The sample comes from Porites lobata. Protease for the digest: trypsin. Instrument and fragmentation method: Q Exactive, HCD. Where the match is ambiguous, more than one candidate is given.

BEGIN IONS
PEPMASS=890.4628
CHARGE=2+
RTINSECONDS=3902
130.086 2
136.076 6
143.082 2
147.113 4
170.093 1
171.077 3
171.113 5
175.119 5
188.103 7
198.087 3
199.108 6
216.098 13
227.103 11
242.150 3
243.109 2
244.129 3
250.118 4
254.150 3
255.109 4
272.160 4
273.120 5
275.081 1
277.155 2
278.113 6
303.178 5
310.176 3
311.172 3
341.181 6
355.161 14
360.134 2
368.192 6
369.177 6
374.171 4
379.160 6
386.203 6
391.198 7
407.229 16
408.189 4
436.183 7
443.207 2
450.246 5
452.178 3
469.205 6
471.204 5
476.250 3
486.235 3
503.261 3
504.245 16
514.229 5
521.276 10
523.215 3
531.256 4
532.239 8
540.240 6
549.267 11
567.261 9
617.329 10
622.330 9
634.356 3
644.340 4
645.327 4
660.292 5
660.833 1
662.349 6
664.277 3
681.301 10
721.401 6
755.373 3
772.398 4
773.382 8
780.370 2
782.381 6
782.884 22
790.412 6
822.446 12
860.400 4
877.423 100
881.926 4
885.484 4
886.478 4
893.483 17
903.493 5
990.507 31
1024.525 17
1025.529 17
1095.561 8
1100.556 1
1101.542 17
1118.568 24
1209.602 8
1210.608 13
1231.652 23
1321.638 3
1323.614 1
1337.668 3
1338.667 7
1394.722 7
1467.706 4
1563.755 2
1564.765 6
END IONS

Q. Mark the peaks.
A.
147.113: y1 +K
310.176: y2 +Y
407.229: y3 +P
567.261: y4 +C[Carbamidomethyl]
681.301: y5 +N
780.370: y6 +V
877.423: y7 +P
990.507: y8 +L
1118.568: y9 +Q
1231.652: y10 +I
1394.722: y11 +Y
171.113: b2 +LG
272.160: b3 +T
386.203: b4 +N
549.267: b5 +Y
662.349: b6 +I
790.412: b7 +Q
903.493: b8 +L
130.086: y1-NH3
664.277: y5-NH3
860.400: y7-NH3
1101.542: y9-NH3
254.150: b3-H2O
368.192: b4-H2O
369.177: b4-NH3
531.256: b5-H2O
532.239: b5-NH3
644.340: b6-H2O
645.327: b6-NH3
772.398: b7-H2O
773.382: b7-NH3
885.484: b8-H2O
634.356: a6
242.150: int IQ
250.118: int NY-CO
255.109: int GTN-H2O
273.120: int GTN
275.081: int NC[Carbamidomethyl]
277.155: int YI
278.113: int NY
311.172: int PVN
379.160: int TNY
391.198: int NYI
436.183: int GTNY
471.204: int PVNC[Carbamidomethyl]
136.076: immonium Y

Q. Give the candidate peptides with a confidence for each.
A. LGTNYIQLPVNC[Carbamidomethyl]PYK
Match probability: 0.99
Likely co-fragmented peptide: NTPEQNAMATVTAFQR [z=2] - y1 175.119, b2 216.098, y2 303.178, y3 450.246, y5 622.330, y6 721.401, y7 822.446, y8 893.483, y9 1024.525, y10 1095.561, y11 1209.602, y12 1337.668, y14 1563.755